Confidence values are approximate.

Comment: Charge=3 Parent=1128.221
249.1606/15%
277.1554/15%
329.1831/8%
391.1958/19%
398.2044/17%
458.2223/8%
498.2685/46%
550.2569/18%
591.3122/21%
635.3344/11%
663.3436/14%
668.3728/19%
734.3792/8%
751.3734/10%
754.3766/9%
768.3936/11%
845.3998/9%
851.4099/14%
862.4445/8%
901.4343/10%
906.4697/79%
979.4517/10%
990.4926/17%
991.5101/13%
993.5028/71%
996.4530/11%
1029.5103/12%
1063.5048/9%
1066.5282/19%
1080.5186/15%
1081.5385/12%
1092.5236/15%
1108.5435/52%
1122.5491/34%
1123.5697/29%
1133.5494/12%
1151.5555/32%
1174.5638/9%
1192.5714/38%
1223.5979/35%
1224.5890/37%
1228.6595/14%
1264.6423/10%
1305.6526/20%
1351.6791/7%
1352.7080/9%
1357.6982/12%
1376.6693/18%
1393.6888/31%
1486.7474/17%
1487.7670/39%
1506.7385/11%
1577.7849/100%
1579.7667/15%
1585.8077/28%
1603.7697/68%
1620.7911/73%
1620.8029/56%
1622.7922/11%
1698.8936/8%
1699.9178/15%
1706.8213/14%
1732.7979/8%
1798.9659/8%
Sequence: YIASDIAQQMALSQIEPEK(carb)TESPFASLSER
Match confidence: probable, 90%
Explained intensity: 44%
Bond coverage: 15 of 29
Fragment matches:
ion	m/z
a2	249.1606
b2	277.1554
internal LSQ	329.1831
y3	391.1958
internal PEK(carb)	398.2044
b5	550.2569
y5	591.3122
b6	663.3436
b7	734.3792
b8-NH3	845.3998
b8	862.4445
y8	906.4697
b9	990.4926
y9	993.5028
y10	1122.5491
b11-H2O	1174.5638
b11	1192.5714
y11	1223.5979
b12	1305.6526
y24-H2O++	1351.6791
y12-H2O	1376.6693
y14-NH3	1603.7697
y14	1620.7911
y15-NH3	1732.7979

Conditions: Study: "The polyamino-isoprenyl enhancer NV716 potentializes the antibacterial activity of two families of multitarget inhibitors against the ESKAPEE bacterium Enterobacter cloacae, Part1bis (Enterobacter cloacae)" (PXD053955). The sample material stems from Enterobacter cloacae. Experimental condition: strain: ATCC 23355; material: cell lysate; extract: streptavidin enrichment of click-labelled proteins. Digested with trypsin. Instrument | Q Exactive Plus. Fragment m/z values are singly charged equivalents where a charge could be assigned, and as recorded otherwise.